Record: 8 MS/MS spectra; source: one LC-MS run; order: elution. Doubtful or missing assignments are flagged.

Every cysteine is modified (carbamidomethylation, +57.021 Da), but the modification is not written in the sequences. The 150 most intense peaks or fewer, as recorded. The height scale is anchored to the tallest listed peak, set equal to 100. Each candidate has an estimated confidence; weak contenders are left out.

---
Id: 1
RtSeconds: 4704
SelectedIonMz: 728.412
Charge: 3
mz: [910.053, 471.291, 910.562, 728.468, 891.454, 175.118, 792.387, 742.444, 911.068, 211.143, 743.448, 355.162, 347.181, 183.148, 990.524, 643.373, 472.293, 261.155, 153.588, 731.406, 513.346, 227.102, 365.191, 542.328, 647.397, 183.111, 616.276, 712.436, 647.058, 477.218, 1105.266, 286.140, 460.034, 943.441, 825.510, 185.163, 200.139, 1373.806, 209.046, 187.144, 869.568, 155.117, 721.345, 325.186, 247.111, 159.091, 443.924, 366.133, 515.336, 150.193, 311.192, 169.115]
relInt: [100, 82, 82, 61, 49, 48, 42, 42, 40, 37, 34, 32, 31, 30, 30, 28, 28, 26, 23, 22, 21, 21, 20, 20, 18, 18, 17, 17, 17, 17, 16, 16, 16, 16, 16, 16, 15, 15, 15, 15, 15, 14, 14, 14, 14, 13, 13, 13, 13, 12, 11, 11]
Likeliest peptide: KAVTLAQLGCIDGIVTAPINK as its M+1 isotope
Probability correct: 90%
Next best: none close
Modified residues: only the fixed ones
Monoisotopic mass: 2181.2191 Da
Explained intensity: 26%
Peaks accounted for: 261.155 -> y2, 471.291 -> y4, 542.328 -> y5, 643.373 -> y6, 742.444 -> y7, 200.139 -> b2, 712.436 -> b7, 825.510 -> b8, 183.111 -> b2-NH3, 286.140 -> int IDG, 325.186 -> int PIN, 472.293 -> y4 isotope, 743.448 -> y7 isotope

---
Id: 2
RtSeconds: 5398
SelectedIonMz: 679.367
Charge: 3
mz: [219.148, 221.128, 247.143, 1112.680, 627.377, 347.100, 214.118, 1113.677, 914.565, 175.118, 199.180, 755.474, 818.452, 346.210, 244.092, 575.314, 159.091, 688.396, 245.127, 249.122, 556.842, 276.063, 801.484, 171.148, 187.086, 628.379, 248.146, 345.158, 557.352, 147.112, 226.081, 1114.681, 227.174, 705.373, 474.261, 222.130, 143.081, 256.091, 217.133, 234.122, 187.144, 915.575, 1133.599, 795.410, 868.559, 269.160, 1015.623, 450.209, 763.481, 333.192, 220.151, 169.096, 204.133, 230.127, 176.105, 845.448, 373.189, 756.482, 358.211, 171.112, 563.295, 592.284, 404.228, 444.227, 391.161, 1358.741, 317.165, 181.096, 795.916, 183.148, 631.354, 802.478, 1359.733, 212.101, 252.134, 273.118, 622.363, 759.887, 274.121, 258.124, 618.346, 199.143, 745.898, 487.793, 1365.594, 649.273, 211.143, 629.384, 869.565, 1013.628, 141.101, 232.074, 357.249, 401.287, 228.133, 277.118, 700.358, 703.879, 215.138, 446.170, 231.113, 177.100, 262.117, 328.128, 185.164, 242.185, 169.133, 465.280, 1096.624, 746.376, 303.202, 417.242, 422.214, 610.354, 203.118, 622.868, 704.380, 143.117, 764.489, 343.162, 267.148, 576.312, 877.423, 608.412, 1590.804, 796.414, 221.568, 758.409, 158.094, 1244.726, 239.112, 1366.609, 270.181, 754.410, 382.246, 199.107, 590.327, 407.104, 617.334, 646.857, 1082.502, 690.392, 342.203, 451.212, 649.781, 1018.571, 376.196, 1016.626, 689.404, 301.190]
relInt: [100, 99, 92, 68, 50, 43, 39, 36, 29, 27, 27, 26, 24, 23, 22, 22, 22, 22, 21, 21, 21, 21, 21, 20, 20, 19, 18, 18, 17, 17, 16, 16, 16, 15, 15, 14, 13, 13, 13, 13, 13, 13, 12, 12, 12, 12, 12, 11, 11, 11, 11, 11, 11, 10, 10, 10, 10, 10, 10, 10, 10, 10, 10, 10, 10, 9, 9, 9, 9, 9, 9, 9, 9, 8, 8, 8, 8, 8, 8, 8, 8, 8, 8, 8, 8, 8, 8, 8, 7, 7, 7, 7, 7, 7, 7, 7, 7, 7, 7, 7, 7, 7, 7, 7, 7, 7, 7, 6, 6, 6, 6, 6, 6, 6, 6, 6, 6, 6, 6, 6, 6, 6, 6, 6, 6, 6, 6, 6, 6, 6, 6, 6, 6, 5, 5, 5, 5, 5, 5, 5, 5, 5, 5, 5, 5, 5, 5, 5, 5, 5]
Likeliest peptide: VFVVACDMPFLKPELIR as its M+2 isotope
Probability correct: 99%
Next best: none close
Modified residues: only the fixed ones
Monoisotopic mass: 2033.0842 Da
Explained intensity: 36%
Peaks accounted for: 175.118 -> y1, 401.287 -> y3, 627.377 -> y5, 755.474 -> y6, 868.559 -> y7, 1015.623 -> y8, 1112.680 -> y9, 556.842 -> y9++, 622.363 -> y10++, 1358.741 -> y11, 759.887 -> y12++, 795.410 -> y13++, 247.143 -> b2, 346.210 -> b3, 158.094 -> y1-NH3, 610.354 -> y5-NH3, 219.148 -> a2, 270.181 -> int VVA, 347.100 -> int ACD, 358.211 -> int PFL, 407.104 -> int CDM, 446.170 -> int VACD, 220.151 -> a2 isotope, 248.146 -> b2 isotope, 622.868 -> y10++ isotope, 628.379 -> y5 isotope, 629.384 -> y5 2nd isotope, 756.482 -> y6 isotope, 795.916 -> y13++ isotope, 796.414 -> y13++ 2nd isotope, 869.565 -> y7 isotope, 1016.626 -> y8 isotope, 1113.677 -> y9 isotope, 1114.681 -> y9 2nd isotope

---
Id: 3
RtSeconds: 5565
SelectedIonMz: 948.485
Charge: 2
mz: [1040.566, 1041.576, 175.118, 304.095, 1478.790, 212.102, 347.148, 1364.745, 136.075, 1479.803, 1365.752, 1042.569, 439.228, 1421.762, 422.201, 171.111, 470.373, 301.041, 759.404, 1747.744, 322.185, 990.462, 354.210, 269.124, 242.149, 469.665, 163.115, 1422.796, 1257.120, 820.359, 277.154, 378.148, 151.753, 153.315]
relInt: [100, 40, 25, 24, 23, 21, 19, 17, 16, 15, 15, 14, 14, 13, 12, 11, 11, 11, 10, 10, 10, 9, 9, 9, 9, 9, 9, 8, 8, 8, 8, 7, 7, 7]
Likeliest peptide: DGMLGGPNLPALQEVVER as its M+1 isotope
Probability correct: 90%
Next best: none close
Modified residues: none
Monoisotopic mass: 1893.9618 Da
Explained intensity: 60%
Peaks accounted for: 175.118 -> y1, 1040.566 -> y9, 1364.745 -> y12, 1421.762 -> y13, 1478.790 -> y14, 304.095 -> b3, 171.111 -> int LG, 212.102 -> int PN, 242.149 -> int LQ, 269.124 -> int GPN, 1041.576 -> y9 isotope, 1365.752 -> y12 isotope, 1479.803 -> y14 isotope

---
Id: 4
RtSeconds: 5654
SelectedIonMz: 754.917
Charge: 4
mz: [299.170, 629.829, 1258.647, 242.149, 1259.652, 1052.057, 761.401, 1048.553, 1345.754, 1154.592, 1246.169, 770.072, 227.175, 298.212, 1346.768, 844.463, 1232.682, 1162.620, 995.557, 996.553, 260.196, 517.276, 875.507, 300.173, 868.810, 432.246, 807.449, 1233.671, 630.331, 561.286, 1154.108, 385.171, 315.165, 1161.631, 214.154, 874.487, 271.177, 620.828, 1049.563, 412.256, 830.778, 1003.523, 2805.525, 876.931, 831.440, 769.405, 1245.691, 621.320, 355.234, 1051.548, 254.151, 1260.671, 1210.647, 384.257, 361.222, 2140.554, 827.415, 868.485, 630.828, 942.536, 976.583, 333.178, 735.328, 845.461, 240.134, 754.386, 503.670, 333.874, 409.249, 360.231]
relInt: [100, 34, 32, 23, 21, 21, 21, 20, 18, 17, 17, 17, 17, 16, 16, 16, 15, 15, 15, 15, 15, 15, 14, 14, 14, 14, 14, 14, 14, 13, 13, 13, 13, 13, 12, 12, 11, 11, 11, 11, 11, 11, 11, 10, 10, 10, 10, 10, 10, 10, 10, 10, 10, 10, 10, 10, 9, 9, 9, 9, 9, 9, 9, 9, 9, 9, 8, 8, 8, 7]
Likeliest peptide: LGQIIALGFPLRDFSKPGTELTVEVEGK as its M+2 isotope
Probability correct: 90%
Next best: none close
Modified residues: none
Monoisotopic mass: 3013.6488 Da
Explained intensity: 52%
Peaks accounted for: 333.178 -> y3, 432.246 -> y4, 561.286 -> y5, 761.401 -> y7, 874.487 -> y8, 1003.523 -> y9, 1258.647 -> y12, 629.829 -> y12++, 1051.548 -> y19++, 769.405 -> y21+++, 830.778 -> y23+++, 868.485 -> y24+++, 299.170 -> b3, 412.256 -> b4, 315.165 -> y3-H2O, 620.828 -> y12-H2O++, 621.320 -> y12-NH3++, 271.177 -> a3, 384.257 -> a4, 214.154 -> int QI-CO, 227.175 -> int II, 242.149 -> int QI, 298.212 -> int IIA, 355.234 -> int QII, 385.171 -> int PGTE, 300.173 -> b3 isotope, 630.331 -> y12++ isotope, 630.828 -> y12++ 2nd isotope, 1052.057 -> y19++ isotope, 1259.652 -> y12 isotope

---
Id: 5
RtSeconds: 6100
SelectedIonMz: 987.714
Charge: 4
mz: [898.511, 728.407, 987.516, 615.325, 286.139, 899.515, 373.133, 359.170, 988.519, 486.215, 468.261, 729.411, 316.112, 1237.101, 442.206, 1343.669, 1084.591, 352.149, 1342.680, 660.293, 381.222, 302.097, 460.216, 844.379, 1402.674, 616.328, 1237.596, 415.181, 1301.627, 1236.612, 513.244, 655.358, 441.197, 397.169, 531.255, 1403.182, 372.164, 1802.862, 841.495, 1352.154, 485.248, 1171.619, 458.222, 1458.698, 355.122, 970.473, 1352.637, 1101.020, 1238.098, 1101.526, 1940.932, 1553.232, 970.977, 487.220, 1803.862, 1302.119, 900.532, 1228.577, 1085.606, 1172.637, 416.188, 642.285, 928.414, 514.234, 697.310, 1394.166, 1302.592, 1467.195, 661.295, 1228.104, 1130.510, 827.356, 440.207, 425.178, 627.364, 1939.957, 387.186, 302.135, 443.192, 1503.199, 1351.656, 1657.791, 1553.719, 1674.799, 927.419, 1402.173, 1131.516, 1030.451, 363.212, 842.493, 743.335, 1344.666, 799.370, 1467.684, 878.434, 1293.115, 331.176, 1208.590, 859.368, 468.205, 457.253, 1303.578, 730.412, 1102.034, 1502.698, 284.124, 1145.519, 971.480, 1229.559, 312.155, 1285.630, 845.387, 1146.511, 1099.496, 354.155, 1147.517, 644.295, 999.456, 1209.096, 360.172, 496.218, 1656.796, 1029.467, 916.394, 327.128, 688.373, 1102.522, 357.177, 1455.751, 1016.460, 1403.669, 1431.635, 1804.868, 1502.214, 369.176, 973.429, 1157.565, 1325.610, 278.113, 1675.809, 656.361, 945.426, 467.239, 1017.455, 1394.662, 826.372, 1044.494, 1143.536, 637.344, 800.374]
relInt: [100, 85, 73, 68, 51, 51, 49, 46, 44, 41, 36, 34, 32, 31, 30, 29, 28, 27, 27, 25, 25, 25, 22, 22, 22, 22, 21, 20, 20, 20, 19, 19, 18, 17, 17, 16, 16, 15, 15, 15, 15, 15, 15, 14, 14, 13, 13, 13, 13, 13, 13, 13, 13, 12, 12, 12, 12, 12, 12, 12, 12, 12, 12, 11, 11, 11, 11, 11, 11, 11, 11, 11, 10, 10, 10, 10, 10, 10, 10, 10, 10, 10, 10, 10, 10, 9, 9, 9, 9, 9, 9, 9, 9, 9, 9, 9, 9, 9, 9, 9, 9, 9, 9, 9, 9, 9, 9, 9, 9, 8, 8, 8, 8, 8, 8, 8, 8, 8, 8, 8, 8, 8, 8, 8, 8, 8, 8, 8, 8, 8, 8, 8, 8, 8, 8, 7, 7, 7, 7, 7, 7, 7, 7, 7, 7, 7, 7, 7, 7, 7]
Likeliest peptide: LGDEAPNFTAETTEGTINFHEW[Dioxidation]LGNSWGILFSHPK
Probability correct: 85%
Next best: none close
Modified residues: dioxidation on W22
Monoisotopic mass: 3946.8438 Da
Explained intensity: 60%
Peaks accounted for: 381.222 -> y3, 468.261 -> y4, 615.325 -> y5, 728.407 -> y6, 841.495 -> y7, 898.511 -> y8, 1084.591 -> y9, 1171.619 -> y10, 1342.680 -> y12, 1455.751 -> y13, 1802.862 -> y15, 1939.957 -> y16, 970.473 -> y16++, 1101.020 -> y18++, 1157.565 -> y19++, 1236.612 -> y21++, 1351.656 -> y23++, 1402.173 -> y24++, 1502.214 -> y26++, 286.139 -> b3, 415.181 -> b4, 486.215 -> b5, 697.310 -> b7, 844.379 -> b8, 945.426 -> b9, 1016.460 -> b10, 1145.519 -> b11, 1303.578 -> b23++, 363.212 -> y3-H2O, 1656.796 -> y14-NH3, 1228.104 -> y21-NH3++, 1674.799 -> y29-NH3++, 397.169 -> b4-H2O, 468.205 -> b5-H2O, 826.372 -> b8-H2O, 827.356 -> b8-NH3, 927.419 -> b9-H2O, 928.414 -> b9-NH3, 999.456 -> b10-NH3, 387.186 -> a4, 458.222 -> a5, 284.124 -> int TAE-H2O, 302.097 -> int GDE, 302.135 -> int TAE, 316.112 -> int DEA, 354.155 -> int FSH-H2O, 359.170 -> int PNF, 372.164 -> int FSH, 373.133 -> int GDEA, 460.216 -> int PNFT, 485.248 -> int LFSH, 531.255 -> int PNFTA, 660.293 -> int PNFTAE, 360.172 -> int PNF isotope, 416.188 -> b4 isotope, 487.220 -> b5 isotope, 616.328 -> y5 isotope, 661.295 -> int PNFTAE isotope, 729.411 -> y6 isotope, 730.412 -> y6 2nd isotope, 842.493 -> y7 isotope, 845.387 -> b8 isotope, 899.515 -> y8 isotope, 970.977 -> y16++ isotope, 971.480 -> y16++ 2nd isotope, 1017.455 -> b10 isotope, 1101.526 -> y18++ isotope, 1102.034 -> y18++ 2nd isotope, 1352.154 -> y23++ isotope, 1402.674 -> y24++ isotope, 1403.182 -> y24++ 2nd isotope, 1657.791 -> y14-NH3 isotope, 1803.862 -> y15 isotope, 1804.868 -> y15 2nd isotope

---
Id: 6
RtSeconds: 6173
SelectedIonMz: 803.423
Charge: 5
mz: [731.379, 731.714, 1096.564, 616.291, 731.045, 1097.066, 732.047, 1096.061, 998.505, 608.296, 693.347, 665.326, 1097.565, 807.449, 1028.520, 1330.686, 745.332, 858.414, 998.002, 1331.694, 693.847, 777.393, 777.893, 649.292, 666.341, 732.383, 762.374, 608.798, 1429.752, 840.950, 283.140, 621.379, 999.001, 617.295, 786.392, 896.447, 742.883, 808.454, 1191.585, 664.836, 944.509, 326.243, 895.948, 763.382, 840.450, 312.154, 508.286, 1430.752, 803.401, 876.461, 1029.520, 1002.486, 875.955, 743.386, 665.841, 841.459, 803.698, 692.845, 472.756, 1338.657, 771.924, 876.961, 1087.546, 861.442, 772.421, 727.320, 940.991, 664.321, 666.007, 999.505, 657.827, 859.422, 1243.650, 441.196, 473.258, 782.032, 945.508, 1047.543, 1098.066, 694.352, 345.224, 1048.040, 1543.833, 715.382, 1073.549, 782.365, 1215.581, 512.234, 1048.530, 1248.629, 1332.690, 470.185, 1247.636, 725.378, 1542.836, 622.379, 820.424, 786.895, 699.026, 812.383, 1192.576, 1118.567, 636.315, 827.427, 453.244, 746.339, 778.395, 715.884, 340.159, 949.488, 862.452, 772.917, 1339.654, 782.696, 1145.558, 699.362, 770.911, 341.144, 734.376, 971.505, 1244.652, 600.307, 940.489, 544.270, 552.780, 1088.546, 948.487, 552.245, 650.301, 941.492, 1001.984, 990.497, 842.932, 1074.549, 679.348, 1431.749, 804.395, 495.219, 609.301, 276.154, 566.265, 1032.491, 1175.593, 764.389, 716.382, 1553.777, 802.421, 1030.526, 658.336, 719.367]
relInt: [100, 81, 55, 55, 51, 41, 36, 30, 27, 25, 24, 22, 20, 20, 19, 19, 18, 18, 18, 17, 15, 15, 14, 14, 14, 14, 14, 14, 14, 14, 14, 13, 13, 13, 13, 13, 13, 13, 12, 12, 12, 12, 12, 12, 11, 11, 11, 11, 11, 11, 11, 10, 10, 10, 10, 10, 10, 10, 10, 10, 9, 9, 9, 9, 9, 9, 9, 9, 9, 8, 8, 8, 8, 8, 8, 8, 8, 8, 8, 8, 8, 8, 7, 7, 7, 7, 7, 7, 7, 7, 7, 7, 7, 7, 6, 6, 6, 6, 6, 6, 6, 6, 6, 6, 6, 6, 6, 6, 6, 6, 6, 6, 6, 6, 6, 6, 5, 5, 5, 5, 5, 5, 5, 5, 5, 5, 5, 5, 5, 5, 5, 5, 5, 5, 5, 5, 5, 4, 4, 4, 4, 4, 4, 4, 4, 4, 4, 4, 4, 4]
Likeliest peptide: IIVPGPAGFHPPSAAQLGVSLPDPGQGLFYGLLEPNEEK as its M+1 isotope
Probability correct: 90%
Next best: none close
Modified residues: none
Monoisotopic mass: 4011.0782 Da
Explained intensity: 15%
Peaks accounted for: 276.154 -> y2, 616.291 -> y5, 745.332 -> y6, 858.414 -> y7, 971.505 -> y8, 1028.520 -> y9, 1191.585 -> y10, 1338.657 -> y11, 895.948 -> y16++, 1001.984 -> y18++, 326.243 -> b3, 770.911 -> b16++, 727.320 -> y6-H2O, 1243.650 -> b26-H2O++, 617.295 -> y5 isotope, 746.339 -> y6 isotope, 859.422 -> y7 isotope, 896.447 -> y16++ isotope, 1002.486 -> y18++ isotope, 1029.520 -> y9 isotope, 1030.526 -> y9 2nd isotope, 1339.654 -> y11 isotope

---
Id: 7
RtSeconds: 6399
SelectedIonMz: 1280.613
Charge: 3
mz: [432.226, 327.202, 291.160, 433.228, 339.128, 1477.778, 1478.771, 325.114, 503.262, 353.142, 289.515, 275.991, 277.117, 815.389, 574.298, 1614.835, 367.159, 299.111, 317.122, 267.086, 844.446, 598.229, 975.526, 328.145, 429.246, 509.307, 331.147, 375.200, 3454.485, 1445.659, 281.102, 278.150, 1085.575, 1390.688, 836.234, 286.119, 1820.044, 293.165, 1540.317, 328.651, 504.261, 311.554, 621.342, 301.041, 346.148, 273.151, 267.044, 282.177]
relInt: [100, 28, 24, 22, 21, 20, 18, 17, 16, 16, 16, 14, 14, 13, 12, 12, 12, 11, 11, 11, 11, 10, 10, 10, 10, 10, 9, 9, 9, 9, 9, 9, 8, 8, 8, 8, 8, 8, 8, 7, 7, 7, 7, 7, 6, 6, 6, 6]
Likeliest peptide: VNLFEETVQGWNEMFDGNLHPIFYLAQAAAPGMK as its M+2 isotope
Probability correct: 50%
Next best: none close
Peaks accounted for: 278.150 -> y2, 432.226 -> y4, 503.262 -> y5, 574.298 -> y6, 1477.778 -> y14, 1614.835 -> y15, 327.202 -> b3, 815.389 -> b7-H2O, 286.119 -> int PGM, 375.200 -> int NLF, 433.228 -> y4 isotope, 1478.771 -> y14 isotope

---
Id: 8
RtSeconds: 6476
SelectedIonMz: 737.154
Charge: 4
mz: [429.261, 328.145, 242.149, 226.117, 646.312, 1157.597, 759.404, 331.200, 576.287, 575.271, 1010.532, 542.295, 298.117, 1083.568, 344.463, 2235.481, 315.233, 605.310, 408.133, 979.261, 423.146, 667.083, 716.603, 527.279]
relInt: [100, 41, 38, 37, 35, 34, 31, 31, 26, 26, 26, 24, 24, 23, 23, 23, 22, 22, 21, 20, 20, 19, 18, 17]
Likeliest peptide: SFLQLLLSLTDTNILSTPQVLAADNQK as its M+2 isotope
Probability correct: 55%
Next best: none close
Peaks accounted for: 575.271 -> y5, 646.312 -> y6, 759.404 -> y7, 1083.568 -> y10, 542.295 -> y10++

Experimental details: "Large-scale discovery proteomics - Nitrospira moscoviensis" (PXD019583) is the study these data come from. The biological material was derived from Nitrospira moscoviensis. Digestion protease: trypsin. Instrument: Q Exactive.